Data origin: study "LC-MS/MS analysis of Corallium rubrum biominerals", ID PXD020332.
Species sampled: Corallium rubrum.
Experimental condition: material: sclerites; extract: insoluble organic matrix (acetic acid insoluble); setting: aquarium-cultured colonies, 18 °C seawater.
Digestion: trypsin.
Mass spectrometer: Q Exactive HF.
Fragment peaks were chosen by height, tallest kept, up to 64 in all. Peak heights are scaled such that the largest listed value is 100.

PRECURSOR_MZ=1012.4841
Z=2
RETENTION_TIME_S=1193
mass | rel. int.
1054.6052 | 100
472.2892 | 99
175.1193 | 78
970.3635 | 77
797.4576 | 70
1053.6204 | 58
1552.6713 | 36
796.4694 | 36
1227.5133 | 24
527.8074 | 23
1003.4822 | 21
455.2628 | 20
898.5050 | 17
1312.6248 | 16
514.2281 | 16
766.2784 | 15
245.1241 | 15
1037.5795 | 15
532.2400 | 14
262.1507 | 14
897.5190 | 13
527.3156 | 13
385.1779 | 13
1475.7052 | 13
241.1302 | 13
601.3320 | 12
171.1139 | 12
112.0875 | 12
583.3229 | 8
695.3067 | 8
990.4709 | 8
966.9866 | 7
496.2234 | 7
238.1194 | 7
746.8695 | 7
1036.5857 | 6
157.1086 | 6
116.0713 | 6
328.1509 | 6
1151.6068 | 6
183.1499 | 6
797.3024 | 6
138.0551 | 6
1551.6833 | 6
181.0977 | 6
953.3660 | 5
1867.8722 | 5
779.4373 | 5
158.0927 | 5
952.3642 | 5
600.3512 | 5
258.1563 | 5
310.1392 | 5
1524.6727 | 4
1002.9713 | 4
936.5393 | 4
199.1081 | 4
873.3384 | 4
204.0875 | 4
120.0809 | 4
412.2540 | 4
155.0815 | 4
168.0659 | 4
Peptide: FGPTEYC[Carbamidomethyl]N[Deamidated]TRPVQ[Deamidated]PISR
Match probability: 99%
Also possible: nothing close
Modifications: carbamidomethylation on C7, deamidation on N8 and deamidation on Q13; Monoisotopic mass: 2022.9469 Da; Precursor mass error: +3.3 ppm; Protein match: Scleritin (I1VRM5); Position in protein: 124-140; Observed mass: 2022.954 Da; Order taken from the database: F1-E5, C7-N8, T9-R10, P11-V12, P14-I15
Fragment matches: imm(R-NH3) = 112.0875, imm(F) = 120.0809, int. GP = 155.0815, y1-H2O+ = 157.1086, y1-NH3+ = 158.0927, int. PT-CO = 171.1139, y1+ = 175.1193, int. PT-H2O = 181.0977, int. PT = 199.1081, y2-NH3+ = 245.1241, int. TR = 258.1563, y2+ = 262.1507, int. PTE-H2O = 310.1392, int. PTE = 328.1509, y4-NH3+ = 455.2628, y4+ = 472.2892, b5-H2O+ = 514.2281, y9++ = 527.8074, b5+ = 532.2400, y5-H2O+ = 583.3229, y5+ = 601.3320, b6+ = 695.3067, y12++ = 746.8695, int. PTEYC[Carbamidomethyl]N[Deamidated] = 766.2784, y7-H2O+ = 779.4373, y7+ = 797.4576, y8-NH3+ = 936.5393, b8-H2O+ = 952.3642, b8-H2O+ iso1 = 953.3660, b8+ = 970.3635, precursor-H2O++ = 1003.4822, y9-H2O+ = 1036.5857, y9-NH3+ = 1037.5795, y9+ = 1054.6052, y10-H2O+ = 1151.6068, b10+ = 1227.5133, y11-NH3+ = 1312.6248, y12-NH3+ = 1475.7052, b13+ = 1552.6713